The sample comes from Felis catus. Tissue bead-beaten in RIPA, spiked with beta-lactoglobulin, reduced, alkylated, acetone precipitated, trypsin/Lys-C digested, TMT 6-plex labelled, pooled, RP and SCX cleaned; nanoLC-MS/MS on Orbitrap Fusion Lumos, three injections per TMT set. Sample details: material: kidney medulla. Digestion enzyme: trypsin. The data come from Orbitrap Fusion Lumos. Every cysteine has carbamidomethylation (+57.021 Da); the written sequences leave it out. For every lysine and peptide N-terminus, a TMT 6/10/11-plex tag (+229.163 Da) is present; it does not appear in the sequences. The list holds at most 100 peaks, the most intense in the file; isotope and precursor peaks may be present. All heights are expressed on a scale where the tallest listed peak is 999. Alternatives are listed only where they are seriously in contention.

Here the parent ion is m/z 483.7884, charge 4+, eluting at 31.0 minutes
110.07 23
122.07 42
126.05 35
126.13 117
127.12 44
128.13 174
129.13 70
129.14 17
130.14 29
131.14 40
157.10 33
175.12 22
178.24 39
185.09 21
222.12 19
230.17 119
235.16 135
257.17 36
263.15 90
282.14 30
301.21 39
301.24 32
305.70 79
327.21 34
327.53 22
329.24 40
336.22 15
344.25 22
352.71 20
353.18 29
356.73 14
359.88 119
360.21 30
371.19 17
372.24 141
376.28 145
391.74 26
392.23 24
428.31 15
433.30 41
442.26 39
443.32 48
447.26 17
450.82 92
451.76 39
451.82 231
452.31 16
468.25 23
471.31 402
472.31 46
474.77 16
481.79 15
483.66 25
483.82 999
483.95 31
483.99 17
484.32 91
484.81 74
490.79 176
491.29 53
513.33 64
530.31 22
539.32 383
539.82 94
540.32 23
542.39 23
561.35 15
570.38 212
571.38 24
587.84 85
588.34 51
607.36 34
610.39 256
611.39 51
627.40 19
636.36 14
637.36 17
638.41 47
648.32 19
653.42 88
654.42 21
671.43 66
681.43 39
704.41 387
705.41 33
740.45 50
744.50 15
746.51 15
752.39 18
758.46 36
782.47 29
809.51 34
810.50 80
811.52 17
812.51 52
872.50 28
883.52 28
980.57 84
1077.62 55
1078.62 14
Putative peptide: AAVVTSPPPTTAPHK - near certain
PTMs: only the fixed ones
Monoisotopic mass: 1931.1246 Da
Precursor error: -0.1 ppm
Matched intensity: 56%
Bonds covered: 14 of 14
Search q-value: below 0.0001
Residues the ladder does not order: none
Interpreted peaks: y1 +K = 376.28; y2 +H = 513.33; y2 2+ = 257.17; y3 +P = 610.39; y3 2+ = 305.70; y4 +A = 681.43; y5 +T = 782.47; y5 2+ = 391.74; y6 +T = 883.52; y6 2+ = 442.26; y7 +P = 980.57; y7 2+ = 490.79; y7 3+ = 327.53; y8 +P = 1077.62; y8 2+ = 539.32; y8 3+ = 359.88; y9 2+ +P = 587.84; y9 3+ = 392.23; b1 +A = 301.21; b2 +A = 372.24; b3 +V = 471.31; b4 +V = 570.38; b5 +T = 671.43; b6 +S = 758.46; y7-H2O 2+ = 481.79; y8-H2O 2+ = 530.31; b5-H2O = 653.42; b6-H2O = 740.45; a2 = 344.25; a3 = 443.32; a4 = 542.39; int SP-CO = 157.10; int SP = 185.09; int SPP = 282.14; int PTTA = 371.19; int PPTTA = 468.25; Imm-H = 110.07; intact tag = 230.17; tag reporter = 126.13; tag reporter = 127.12; tag reporter = 128.13; tag reporter = 129.13; tag reporter = 129.14; tag reporter = 130.14; tag reporter = 131.14; y8 3+ M+1 = 360.21; b3 M+1 = 472.31; y7 2+ M+1 = 491.29; y8 2+ M+1 = 539.82; y8 2+ M+2 = 540.32; b4 M+1 = 571.38; y9 2+ M+1 = 588.34; y3 M+1 = 611.39; b5-H2O M+1 = 654.42; y8 M+1 = 1078.62